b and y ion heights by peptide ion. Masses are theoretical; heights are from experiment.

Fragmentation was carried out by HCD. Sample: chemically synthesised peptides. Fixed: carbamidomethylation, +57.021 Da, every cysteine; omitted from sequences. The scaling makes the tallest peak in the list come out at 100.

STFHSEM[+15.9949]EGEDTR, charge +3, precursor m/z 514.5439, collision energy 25
175.119:4 y1; 189.087:30 b2; 260.622:2 y4(2+); 276.167:78 y2; 289.132:6 y5(2+); 345.148:5 b6(2+); 353.654:2 y6(2+); 391.194:42 y3; 418.666:43 b7(2+); 427.171:16 y7(2+);
473.214:8 b4; 483.187:36 b8(2+); 511.698:18 b9(2+); 520.236:37 y4; 535.209:4 y9(2+); 560.246:6 b5; 576.219:8 b10(2+); 577.258:100 y5; 603.738:11 y10(2+); 633.733:6 b11(2+);
677.272:90 y11(2+); 689.289:30 b6; 706.300:53 y6; 727.796:15 y12(2+); 836.324:22 b7; 853.336:4 y7; 965.367:10 b8; 1022.388:5 b9; 1069.410:6 y9

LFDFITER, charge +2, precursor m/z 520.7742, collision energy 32
175.119:10 y1; 261.160:10 b2; 304.162:2 y2; 376.187:13 b3; 405.209:15 y3; 518.293:16 y4; 665.362:38 y5; 780.389:100 y6; 927.457:29 y7

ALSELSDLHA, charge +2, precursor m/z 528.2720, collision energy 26
185.128:35 b2; 227.114:11 y2; 272.160:8 b3; 328.174:1 y6(2+); 340.198:8 y3; 401.203:7 b4; 436.211:8 y8(2+); 455.225:6 y4; 483.748:3 b9(2+); 492.753:3 y9(2+);
514.287:2 b5; 542.257:31 y5; 655.341:35 y6; 784.384:15 y7; 871.416:100 y8

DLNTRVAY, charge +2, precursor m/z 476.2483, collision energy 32
182.081:25 y1; 229.118:12 b2; 253.118:7 y2; 300.659:3 b5(2+); 343.161:2 b3; 508.288:7 y4; 600.310:16 b5; 609.336:25 y5; 699.378:8 b6; 723.378:100 y6;
770.416:13 b7

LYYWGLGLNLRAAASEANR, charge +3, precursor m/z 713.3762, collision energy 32
175.119:11 y1; 277.155:35 b2; 360.199:4 y3; 395.196:3 y8(2+); 440.218:7 b3; 586.810:4 y11(2+); 626.297:4 b4; 643.352:5 y12(2+); 647.311:4 y6; 671.863:26 y13(2+);
728.405:14 y14(2+); 756.916:100 y15(2+); 789.385:5 y8; 849.955:77 y16(2+); 931.487:69 y17(2+); 1013.019:8 y18(2+)

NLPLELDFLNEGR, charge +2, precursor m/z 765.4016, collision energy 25
228.134:7 b2; 232.140:1 y2; 325.187:3 b3; 475.226:4 y4; 567.314:1 b5; 588.310:2 y5; 651.838:100 y11(2+); 708.380:3 y12(2+); 735.378:4 y6; 850.405:8 y7;
963.489:8 y8; 1092.532:11 y9; 1205.616:3 y10; 1302.669:27 y11

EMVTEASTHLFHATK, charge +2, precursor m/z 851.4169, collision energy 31
147.113:7 y1; 248.160:26 y2; 261.090:100 b2; 319.198:34 y3; 360.159:20 b3; 456.257:34 y4; 461.206:5 b4; 556.796:7 y10(2+); 590.249:4 b5; 603.325:30 y5;
621.317:5 y11(2+); 671.841:37 y12(2+); 716.409:18 y6; 721.375:20 y13(2+); 727.840:4 b13(2+); 853.468:22 y7; 954.516:17 y8; 1041.548:42 y9; 1099.509:5 b10; 1112.585:43 y10;
1241.627:26 y11; 1246.577:7 b11; 1342.675:37 y12; 1383.636:4 b12; 1441.743:7 y13

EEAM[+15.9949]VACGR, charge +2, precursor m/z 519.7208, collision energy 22
175.119:5 y1; 232.140:17 y2; 259.092:7 b2; 330.130:5 b3; 355.160:21 y6(2+); 390.678:43 y7(2+); 392.171:34 y3; 463.208:100 y4; 477.165:7 b4; 562.277:62 y5;
576.233:5 b5; 709.312:19 y6; 780.349:28 y7

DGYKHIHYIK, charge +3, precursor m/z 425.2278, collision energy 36
147.113:100 y1; 173.056:12 b2; 260.197:32 y2; 280.663:28 y4(2+); 336.119:2 b3; 337.205:2 y5(2+); 405.735:27 y6(2+); 423.260:42 y3; 426.212:24 b7(2+); 469.782:13 y7(2+);
507.743:9 b8(2+); 560.319:44 y4; 579.825:2 y9(2+); 601.273:7 b5; 673.403:15 y5; 714.357:21 b6; 810.462:23 y6; 851.416:8 b7

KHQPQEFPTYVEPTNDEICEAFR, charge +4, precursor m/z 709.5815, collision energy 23
175.119:14 y1; 266.161:3 b2; 322.187:11 y2; 341.652:18 y5(2+); 374.690:3 b6(2+); 393.224:12 y3; 394.220:9 b3; 398.195:19 y6(2+); 448.225:14 b7(2+); 495.577:2 b12(3+);
496.751:3 b8(2+); 522.267:23 y4; 547.275:5 b9(2+); 577.251:4 y9(2+); 628.807:19 b10(2+); 637.967:8 b16(3+); 676.301:34 y11(2+); 678.341:40 b11(2+); 680.981:3 b17(3+); 682.298:100 y5;
742.862:88 b12(2+); 748.374:5 b6; 791.388:5 b13(2+); 795.382:36 y6; 841.912:13 b14(2+); 895.442:10 b7; 898.934:5 b15(2+); 924.424:10 y7; 956.447:16 b16(2+); 1020.969:39 b17(2+);
1039.451:7 y8; 1077.510:7 b18(2+); 1153.494:5 y9

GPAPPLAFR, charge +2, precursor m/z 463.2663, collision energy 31
155.081:30 b2; 226.119:11 b3; 302.184:19 y5(2+); 323.171:2 b4; 350.711:100 y6(2+); 393.224:3 y3; 506.309:5 y4; 603.361:45 y5; 700.414:58 y6; 771.451:23 y7